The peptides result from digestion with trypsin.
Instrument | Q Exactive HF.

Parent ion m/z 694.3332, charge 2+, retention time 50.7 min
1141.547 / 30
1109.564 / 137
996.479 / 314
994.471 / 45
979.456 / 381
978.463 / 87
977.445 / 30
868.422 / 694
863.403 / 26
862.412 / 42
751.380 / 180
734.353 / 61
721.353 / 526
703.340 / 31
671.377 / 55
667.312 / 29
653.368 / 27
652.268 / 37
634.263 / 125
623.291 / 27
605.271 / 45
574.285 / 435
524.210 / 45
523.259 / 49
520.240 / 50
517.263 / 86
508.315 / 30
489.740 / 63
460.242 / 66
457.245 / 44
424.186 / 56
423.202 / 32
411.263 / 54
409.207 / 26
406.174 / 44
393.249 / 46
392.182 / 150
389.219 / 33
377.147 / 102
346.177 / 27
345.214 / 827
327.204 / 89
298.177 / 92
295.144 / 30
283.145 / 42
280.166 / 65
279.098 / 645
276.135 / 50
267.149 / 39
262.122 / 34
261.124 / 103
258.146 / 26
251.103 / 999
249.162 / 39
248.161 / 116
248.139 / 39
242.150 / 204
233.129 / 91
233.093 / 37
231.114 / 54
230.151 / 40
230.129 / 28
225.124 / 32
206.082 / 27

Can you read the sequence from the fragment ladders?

Precursor (2+) at m/z 694.3332: neutral mass 1386.652 Da.

y series, C-terminal end first, starting from the mass of water plus a proton (19.018):
y2 248.161: +229.143 = a gap consistent with K + T
y3 345.214: +97.053 = P
y4 460.242: +115.028 = D
y5 517.263: +57.021 = G
y6 574.285: +57.022 = G
y7 721.353: +147.068 = F
y8 868.422: +147.069 = F
y9 996.479: +128.057 = Q
y10 1109.564: +113.085 = L/I
MH+ - last y ion: 278.10 = a gap consistent with D + Y, or F + M, or M + M(+15.99)

The b series goes from the N-terminus, and its starting value is a proton (1.007):
b2 279.098: +278.091 = a gap consistent with D + Y, or F + M, or M + M(+15.99)
b3 392.182: +113.084 = L/I
b4 520.240: +128.058 = Q
b5 667.312: +147.072 = F

Sequence with mass gaps: [278.091]LQFFGGDP[229.143]. L stands for leucine or isoleucine, which have the same mass.

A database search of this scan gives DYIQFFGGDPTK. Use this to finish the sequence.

278.091 Da is DY, whose residues add up to 278.090.
229.143 Da is TK, whose residues add up to 229.143.
Total: 1386.646 Da calculated, 1386.652 Da from the precursor.

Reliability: very strong
Fragment matches:
- y2-H2O, 230.15
- IQ internal, 242.15
- QF-CO internal, 248.14
- y2, 248.16
- a2, 251.10
- FF-CO internal, 267.15
- QF internal, 276.14
- b2, 279.10
- FF internal, 295.14
- y3-H2O, 327.20
- y3, 345.21
- FGGD internal, 377.15
- IQF internal, 389.22
- b3, 392.18
- QFF internal, 423.20
- y4, 460.24
- y9-H2O++, 489.74
- y5, 517.26
- b4, 520.24
- y6, 574.29
- b5, 667.31
- y7-H2O, 703.34
- y7, 721.35
- y8, 868.42
- y9-H2O, 978.46
- y9-NH3, 979.46
- y9, 996.48
- y10, 1109.56